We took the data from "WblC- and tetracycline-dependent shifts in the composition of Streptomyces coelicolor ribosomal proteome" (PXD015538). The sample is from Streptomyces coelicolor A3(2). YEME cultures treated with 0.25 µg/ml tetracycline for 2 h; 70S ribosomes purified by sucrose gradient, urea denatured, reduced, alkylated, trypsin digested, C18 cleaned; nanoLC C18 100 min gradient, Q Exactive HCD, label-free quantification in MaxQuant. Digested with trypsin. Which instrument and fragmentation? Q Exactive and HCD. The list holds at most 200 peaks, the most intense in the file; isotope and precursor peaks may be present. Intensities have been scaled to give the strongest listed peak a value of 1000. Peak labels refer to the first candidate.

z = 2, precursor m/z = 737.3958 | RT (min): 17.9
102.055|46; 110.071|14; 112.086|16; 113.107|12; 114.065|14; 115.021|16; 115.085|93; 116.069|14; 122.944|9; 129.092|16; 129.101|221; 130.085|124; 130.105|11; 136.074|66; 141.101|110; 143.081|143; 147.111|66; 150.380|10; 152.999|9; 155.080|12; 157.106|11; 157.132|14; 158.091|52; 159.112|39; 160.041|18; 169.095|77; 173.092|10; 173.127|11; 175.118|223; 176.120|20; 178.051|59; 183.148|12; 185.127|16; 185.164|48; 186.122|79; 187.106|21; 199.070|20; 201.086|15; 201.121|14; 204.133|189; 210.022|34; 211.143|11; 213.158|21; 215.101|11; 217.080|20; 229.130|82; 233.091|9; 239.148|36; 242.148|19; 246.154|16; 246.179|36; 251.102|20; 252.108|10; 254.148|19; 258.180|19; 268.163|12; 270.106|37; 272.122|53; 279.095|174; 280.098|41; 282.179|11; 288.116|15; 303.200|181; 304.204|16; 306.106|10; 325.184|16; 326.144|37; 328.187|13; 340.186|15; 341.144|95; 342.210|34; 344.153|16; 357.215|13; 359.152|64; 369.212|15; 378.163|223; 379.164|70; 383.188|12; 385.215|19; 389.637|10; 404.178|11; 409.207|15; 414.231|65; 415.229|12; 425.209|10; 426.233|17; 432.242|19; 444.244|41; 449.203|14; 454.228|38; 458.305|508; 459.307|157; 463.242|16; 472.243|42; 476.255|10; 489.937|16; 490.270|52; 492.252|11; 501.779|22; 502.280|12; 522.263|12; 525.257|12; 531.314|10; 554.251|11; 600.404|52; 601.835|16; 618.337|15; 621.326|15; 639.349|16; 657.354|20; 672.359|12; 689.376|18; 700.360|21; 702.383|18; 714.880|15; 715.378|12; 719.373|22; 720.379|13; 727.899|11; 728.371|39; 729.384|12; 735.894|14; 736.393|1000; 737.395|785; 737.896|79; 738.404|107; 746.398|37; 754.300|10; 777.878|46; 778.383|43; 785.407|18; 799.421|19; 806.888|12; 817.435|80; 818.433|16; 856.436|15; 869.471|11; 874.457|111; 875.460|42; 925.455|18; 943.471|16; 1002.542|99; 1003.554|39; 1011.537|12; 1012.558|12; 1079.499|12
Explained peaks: 102.055 -> imm E; 115.085 -> a2; 129.101 -> y1-H2O; 130.085 -> y1-NH3; 130.105 -> y1-H2O 13C; 143.081 -> b2; 147.111 -> y1; 246.179 -> y2; 270.106 -> internal AES-H2O; 272.122 -> b3; 288.116 -> internal AES; 341.144 -> b4-H2O; 359.152 -> b4; 414.231 -> y3-H2O; 432.242 -> y3; 454.228 -> b5-H2O; 463.242 -> b11-H2O++; 501.779 -> y10++; 502.280 -> y10++ 13C; 531.314 -> y4; 601.835 -> y12++; 618.337 -> y5; 657.354 -> b7; 689.376 -> y6; 737.395 -> precursor++; 737.896 -> precursor++ 13C; 738.404 -> precursor++ 13C2; 746.398 -> y7; 785.407 -> b9; 799.421 -> y8-H2O; 817.435 -> y8; 818.433 -> y8 13C; 856.436 -> b10; 874.457 -> y9; 875.460 -> y9 13C; 925.455 -> b11-H2O; 943.471 -> b11; 1002.542 -> y10
Sequence: AAESLKGAGASVE[+57.0215]VK
Reliability: 45%
Not ruled out: AAESLKGAGASVEVK[+57.0215] 30%
The site of the modification is ambiguous.